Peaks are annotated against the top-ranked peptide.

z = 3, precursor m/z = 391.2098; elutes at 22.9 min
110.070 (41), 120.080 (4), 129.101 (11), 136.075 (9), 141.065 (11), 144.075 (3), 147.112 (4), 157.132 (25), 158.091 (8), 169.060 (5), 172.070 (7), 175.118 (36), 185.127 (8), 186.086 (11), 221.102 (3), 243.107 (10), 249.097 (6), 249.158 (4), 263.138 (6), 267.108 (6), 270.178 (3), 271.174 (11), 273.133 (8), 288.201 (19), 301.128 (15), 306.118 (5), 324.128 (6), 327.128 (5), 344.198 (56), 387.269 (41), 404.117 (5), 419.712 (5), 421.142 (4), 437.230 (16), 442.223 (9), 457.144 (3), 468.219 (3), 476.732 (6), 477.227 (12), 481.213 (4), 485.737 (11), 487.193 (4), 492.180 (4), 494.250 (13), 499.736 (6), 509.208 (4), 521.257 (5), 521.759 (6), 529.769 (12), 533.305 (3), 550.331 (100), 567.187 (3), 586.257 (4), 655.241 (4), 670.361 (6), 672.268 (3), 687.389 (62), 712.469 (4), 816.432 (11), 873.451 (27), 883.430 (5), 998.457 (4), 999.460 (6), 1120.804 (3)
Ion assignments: 175.118 y1 | 288.201 y2 | 387.269 y3 | 550.331 y4 | 687.389 y5 | 344.198 y5++ | 816.432 y6 | 873.451 y7 | 437.230 y7++ | 494.250 y8++ | 529.769 y9++ | 185.127 b2 | 158.091 y1-NH3 | 533.305 y4-NH3 | 670.361 y5-NH3 | 485.737 y8-NH3++ | 521.257 y9-NH3++ | 157.132 a2 | 271.174 a3 | 144.075 NG-CO internal | 172.070 NG internal | 186.086 AN internal | 243.107 ANG internal | 249.097 EH-H2O internal | 263.138 YV internal | 267.108 EH internal | 273.133 HY-CO internal | 301.128 HY internal | 306.118 GEH-H2O internal | 324.128 GEH internal | 487.193 GEHY internal | 110.070 imm. H | 136.075 imm. Y | 521.759 y9-NH3++ 13C
Best hit: IANGEHYVIR
Probability: 0.99
Other possibilities: none found
Chemical formula: C52H82N16O15; Mass error: -6.0 ppm; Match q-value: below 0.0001; Protein: Glutamate--tRNA ligase (gltX, A5FL73); Location: 154-163; Neutral mass: 1170.608 Da; Order taken from the database: none

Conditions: This sample is of Flavobacterium johnsoniae UW101 origin. Sample details: strain: UW101; material: soluble fraction; extract: SDS-PAGE gel bands, trypsin digest. Enzyme: trypsin. Acquisition was done on Orbitrap Fusion Lumos.